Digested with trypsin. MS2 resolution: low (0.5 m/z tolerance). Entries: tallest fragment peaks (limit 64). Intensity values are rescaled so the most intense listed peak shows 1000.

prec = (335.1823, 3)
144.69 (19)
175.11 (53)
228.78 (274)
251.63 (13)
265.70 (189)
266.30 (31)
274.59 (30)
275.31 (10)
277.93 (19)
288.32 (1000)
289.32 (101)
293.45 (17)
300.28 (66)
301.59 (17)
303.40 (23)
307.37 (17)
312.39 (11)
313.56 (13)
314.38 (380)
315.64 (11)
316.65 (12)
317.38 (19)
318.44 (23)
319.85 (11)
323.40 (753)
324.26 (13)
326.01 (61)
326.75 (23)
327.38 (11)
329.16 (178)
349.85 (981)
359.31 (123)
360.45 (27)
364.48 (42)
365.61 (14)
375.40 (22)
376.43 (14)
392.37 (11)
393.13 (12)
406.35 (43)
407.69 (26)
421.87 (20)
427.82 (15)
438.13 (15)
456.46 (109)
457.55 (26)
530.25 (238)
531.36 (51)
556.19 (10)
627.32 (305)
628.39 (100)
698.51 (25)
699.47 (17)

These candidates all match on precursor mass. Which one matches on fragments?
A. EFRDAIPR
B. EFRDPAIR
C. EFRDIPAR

Chosen: B (EFRDPAIR). The b and y ion matches total 6 for A, 10 for B and 6 for C.

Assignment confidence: 99%
Annotated peaks:
175.11 y1+
228.78 y4++
265.70 b4-H2O++
288.32 y2+
314.38 b5-H2O++
323.40 b5++
329.16 prec-H2O+++
349.85 b6-H2O++
359.31 y3+
360.45 y3+ iso1
364.48 y6++
406.35 b7-H2O++
456.46 y4+
457.55 y4+ iso1
530.25 b4-H2O+
531.36 b4-H2O+ iso1
627.32 b5-H2O+
628.39 b5-H2O+ iso1